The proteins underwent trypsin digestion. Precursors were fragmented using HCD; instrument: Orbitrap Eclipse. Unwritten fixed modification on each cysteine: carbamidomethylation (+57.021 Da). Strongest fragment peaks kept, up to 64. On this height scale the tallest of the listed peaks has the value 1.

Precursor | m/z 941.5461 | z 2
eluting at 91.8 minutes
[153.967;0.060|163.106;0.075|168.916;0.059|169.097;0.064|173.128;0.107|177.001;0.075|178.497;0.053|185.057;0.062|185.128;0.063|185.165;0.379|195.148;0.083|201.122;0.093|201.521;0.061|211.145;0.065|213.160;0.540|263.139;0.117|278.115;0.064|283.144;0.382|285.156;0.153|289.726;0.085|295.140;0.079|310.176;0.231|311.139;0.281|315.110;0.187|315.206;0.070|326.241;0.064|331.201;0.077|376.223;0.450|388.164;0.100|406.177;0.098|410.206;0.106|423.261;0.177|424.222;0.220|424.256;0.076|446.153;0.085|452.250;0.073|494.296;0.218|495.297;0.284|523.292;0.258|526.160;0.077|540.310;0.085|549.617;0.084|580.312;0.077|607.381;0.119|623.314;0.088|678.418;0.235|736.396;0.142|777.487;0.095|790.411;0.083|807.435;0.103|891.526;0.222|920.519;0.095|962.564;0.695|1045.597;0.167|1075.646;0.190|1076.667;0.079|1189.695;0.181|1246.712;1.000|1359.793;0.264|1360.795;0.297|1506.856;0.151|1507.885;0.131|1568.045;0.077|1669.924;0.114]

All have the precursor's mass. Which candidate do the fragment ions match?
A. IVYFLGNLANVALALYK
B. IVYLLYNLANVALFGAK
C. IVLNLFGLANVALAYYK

A, IVYFLGNLANVALALYK. b and y ions matched to peaks: 19 for A, 4 for B and 4 for C.

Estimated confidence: confident
Peaks accounted for: y2 = 310.176, y3 = 423.261, y4 = 494.296, y5 = 607.381, y6 = 678.418, y7 = 777.487, y8 = 891.526, y9 = 962.564, y10 = 1075.646, y11 = 1189.695, y12 = 1246.712, y13 = 1359.793, y14 = 1506.856, y15 = 1669.924, b2 = 213.160, b3 = 376.223, b4 = 523.292, b7 = 807.435, b8 = 920.519, b2-H2O = 195.148, b7-NH3 = 790.411, a2 = 185.165, a4 = 495.297, int LA = 185.128, int VY = 263.139, int YF-CO = 283.144, int LGN = 285.156, int YF = 311.139, int VYF = 410.206, int YFL = 424.222, y13 M+1 = 1360.795